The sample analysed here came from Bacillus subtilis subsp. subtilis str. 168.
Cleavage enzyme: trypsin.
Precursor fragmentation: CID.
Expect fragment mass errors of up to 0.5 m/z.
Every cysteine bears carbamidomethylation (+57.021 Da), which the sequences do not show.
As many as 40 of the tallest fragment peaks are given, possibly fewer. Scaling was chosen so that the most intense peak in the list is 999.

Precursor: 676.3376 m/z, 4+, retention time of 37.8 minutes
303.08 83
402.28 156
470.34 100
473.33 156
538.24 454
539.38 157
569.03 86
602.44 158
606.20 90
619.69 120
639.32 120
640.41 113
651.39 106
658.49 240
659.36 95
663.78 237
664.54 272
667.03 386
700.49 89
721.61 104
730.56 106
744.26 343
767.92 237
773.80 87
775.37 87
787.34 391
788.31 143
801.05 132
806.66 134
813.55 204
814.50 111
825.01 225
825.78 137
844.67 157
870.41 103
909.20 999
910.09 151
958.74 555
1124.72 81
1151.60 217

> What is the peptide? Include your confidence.
1) KVLTNEEASKLIDMDEVGQEAVQR, probability 90%

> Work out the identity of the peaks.
ion	m/z
b16^2	909.20
b17^2	958.74
b5-H2O	538.24
y7 or b14^2	787.34
b20^3	744.26
b18^3	658.49
b12^2	663.78
b21^3	767.92
y5	602.44
b15^2	844.67
y4	473.33
y3	402.28
b22^3	801.05
y6	730.56
b13^2	721.61
y2	303.08